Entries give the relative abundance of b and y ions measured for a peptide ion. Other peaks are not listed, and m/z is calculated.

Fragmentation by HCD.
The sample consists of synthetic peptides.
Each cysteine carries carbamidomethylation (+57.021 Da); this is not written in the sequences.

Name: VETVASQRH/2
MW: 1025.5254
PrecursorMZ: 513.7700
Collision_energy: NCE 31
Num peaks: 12
156.077 43 y(1)
229.118 59 b(2)
330.166 34 b(3)
349.191 7 y(6) 2+
399.714 51 y(7) 2+
464.236 17 y(8) 2+
527.268 27 y(4)
598.306 100 y(5)
697.374 33 y(6)
798.422 88 y(7)
871.463 11 b(8)
927.464 16 y(8)

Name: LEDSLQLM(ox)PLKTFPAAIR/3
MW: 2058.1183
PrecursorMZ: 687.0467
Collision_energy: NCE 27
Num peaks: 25
175.119 2 y(1)
243.134 38 b(2)
264.169 3 y(5) 2+
358.161 10 b(3)
445.193 5 b(4)
452.274 4 y(8) 2+
527.330 25 y(5)
557.343 13 y(10) 2+
558.277 3 b(5)
630.860 11 y(11) 2+
674.398 4 y(6)
686.336 2 b(6)
687.402 31 y(12) 2+
693.371 1 b(12) 2+
751.432 27 y(13) 2+
775.446 9 y(7)
799.420 2 b(7)
807.974 18 y(14) 2+
851.490 24 y(15) 2+
903.541 3 y(8)
909.003 100 y(16) 2+
946.455 2 b(8)
973.524 28 y(17) 2+
1113.678 12 y(10)
1260.713 2 y(11)

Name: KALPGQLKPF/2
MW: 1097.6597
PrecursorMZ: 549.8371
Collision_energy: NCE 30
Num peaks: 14
166.086 25 y(1)
200.139 6 b(2)
263.139 100 y(2)
313.223 37 b(3)
391.234 8 y(3)
393.729 10 y(7) 2+
450.271 4 y(8) 2+
467.298 6 b(5)
595.356 6 b(6)
708.440 18 b(7)
786.451 50 y(7)
836.535 39 b(8)
899.535 8 y(8)
970.572 9 y(9)